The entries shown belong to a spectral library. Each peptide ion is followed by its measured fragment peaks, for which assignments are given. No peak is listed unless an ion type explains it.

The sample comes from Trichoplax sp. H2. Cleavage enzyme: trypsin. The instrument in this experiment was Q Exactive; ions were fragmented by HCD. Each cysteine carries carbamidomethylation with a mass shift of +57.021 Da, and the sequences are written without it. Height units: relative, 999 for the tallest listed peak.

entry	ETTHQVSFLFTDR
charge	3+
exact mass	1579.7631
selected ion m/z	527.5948
mz | Relative intensity | annotation
:-: | :-: | :-:
120.081 | 999 | immonium F
538.262 | 946 | y4
391.193 | 435 | y3
175.119 | 419 | y1
651.346 | 305 | y5
579.251 | 167 | b5-H2O
798.411 | 165 | y6
765.353 | 160 | b7-H2O
233.165 | 152 | internal FL-CO
912.418 | 120 | b8-H2O
383.179 | 104 | b7-H2O^2
678.320 | 93 | b6-H2O
885.445 | 88 | y7
451.193 | 80 | b4-H2O
597.261 | 73 | b5
696.331 | 72 | b6
290.146 | 67 | y2
269.634 | 61 | y4^2
930.430 | 60 | b8
783.364 | 59 | b7
110.071 | 57 | immonium H
521.238 | 56 | y4-NH3
273.119 | 56 | y2-NH3
468.219 | 50 | internal TTHQ
239.114 | 49 | internal TH
520.251 | 49 | y4-H2O
249.122 | 46 | internal FT
158.092 | 45 | y1-NH3
261.159 | 39 | internal FL
221.128 | 25 | internal FT-CO
213.086 | 23 | b2-H2O
326.173 | 23 | y5^2
235.108 | 18 | b4^2
266.124 | 18 | internal HQ
469.201 | 16 | b4
//
Certainty: very high, 99%